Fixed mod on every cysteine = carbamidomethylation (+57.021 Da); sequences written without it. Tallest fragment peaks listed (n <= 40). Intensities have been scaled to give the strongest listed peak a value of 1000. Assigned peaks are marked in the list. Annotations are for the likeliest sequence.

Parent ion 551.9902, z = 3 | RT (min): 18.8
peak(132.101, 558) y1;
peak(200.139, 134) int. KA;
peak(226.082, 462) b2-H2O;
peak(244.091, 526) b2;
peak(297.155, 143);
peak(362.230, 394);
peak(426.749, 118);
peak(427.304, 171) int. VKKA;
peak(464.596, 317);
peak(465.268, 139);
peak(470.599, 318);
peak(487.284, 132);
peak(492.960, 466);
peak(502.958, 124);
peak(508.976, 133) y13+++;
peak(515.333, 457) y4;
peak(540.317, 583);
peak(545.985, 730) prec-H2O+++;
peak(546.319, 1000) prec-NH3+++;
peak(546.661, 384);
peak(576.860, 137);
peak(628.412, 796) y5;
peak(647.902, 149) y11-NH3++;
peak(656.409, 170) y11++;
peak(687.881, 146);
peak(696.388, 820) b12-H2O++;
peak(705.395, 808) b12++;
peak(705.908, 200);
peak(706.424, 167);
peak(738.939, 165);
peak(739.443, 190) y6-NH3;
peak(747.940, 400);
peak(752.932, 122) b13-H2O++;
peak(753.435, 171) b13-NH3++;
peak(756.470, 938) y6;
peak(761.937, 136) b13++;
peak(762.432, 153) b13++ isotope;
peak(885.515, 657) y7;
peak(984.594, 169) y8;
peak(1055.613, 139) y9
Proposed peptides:
1) ENVKKAVEQIRNIL 0.99
Calculated monoisotopic mass: 1652.9574 Da | Mass error: -5.2 ppm | Intensity explained: 69% | Organism: Mus musculus | Precursor neutral mass: 1652.949 Da | Order taken from the database: R11-N12

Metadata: The sample is from Mus musculus. Recorded for this sample: strain: HEK293T (expression host); material: purified recombinant ADAMTSL2-Myc-6xHis protein. Proteolytic enzyme: chymotrypsin. Fragmentation was carried out by HCD, with Q Exactive as the instrument.